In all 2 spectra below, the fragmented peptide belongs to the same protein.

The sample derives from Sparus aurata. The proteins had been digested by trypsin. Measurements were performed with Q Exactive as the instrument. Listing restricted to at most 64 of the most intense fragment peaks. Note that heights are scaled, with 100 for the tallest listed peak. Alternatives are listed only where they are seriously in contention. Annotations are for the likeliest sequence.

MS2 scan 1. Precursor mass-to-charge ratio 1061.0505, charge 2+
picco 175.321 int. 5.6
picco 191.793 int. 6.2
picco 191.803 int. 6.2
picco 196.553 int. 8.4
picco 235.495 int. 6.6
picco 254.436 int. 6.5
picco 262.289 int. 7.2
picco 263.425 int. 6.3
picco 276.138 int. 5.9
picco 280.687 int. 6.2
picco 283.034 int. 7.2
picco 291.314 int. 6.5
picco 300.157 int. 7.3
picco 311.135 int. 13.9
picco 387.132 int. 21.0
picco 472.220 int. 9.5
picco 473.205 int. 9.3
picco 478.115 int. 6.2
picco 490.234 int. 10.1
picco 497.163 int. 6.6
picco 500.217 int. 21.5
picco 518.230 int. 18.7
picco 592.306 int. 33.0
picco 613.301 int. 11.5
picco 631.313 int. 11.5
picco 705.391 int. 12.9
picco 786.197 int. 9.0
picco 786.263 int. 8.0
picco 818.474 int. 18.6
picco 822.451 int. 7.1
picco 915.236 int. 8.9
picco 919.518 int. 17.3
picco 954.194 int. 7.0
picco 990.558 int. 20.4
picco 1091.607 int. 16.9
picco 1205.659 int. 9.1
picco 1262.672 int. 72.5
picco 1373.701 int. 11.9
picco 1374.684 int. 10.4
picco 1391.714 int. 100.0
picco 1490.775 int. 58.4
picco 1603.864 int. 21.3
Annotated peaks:
* 592.306 = y6
* 705.391 = y7 +L
* 818.474 = y8 +L
* 919.518 = y9 +T
* 990.558 = y10 +A
* 1091.607 = y11 +T
* 1205.659 = y12 +N
* 1262.672 = y13 +G
* 1391.714 = y14 +E
* 1490.775 = y15 +V
* 1603.864 = y16 +L
* 518.230 = b5
* 631.313 = b6 +L
* 1373.701 = y14-H2O
* 1374.684 = y14-NH3
* 387.132 = b4-H2O
* 500.217 = b5-H2O
* 613.301 = b6-H2O
* 490.234 = a5
Candidate: EGSMLLVEGNTATLLGTTSAR
How sure: 0.99

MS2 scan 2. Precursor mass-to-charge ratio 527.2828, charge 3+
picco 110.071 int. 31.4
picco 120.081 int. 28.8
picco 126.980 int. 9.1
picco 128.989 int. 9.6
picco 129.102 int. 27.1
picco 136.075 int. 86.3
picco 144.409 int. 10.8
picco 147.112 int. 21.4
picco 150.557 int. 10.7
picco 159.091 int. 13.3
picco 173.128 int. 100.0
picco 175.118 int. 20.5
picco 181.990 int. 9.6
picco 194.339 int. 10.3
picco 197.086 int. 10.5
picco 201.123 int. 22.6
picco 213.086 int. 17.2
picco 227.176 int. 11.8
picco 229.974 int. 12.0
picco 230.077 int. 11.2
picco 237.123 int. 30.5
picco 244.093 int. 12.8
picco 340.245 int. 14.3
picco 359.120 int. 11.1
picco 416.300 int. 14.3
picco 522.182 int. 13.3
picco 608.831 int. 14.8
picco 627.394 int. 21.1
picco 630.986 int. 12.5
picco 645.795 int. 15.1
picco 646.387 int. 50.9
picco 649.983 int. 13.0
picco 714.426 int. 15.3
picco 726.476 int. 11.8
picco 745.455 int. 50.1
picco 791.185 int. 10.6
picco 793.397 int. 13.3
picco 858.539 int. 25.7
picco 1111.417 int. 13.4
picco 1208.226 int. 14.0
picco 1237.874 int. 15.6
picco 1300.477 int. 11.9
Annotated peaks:
* 175.118 = y1 +R
* 416.300 = y3 +IK
* 646.387 = y5 +TE
* 745.455 = y6 +V
* 858.539 = y7 +L
* 608.831 = y10(2+) +DNE
* 201.123 = b2 +SL
* 173.128 = a2
* 230.077 = int DN
* 244.093 = int NE
* 359.120 = int DNE
* 522.182 = int YDNE
* 136.075 = immonium Y
Candidate: SLYDNELVTEIKR
How sure: 0.99

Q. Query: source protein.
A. dipeptidase E (si:dkey-69o16.5, A0A671V2G5).

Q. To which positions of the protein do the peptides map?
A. SLYDNELVTEIKR (97-109), EGSMLLVEGNTATLLGTTSAR (195-215).

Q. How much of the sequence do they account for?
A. 34 of 245 residues (14%).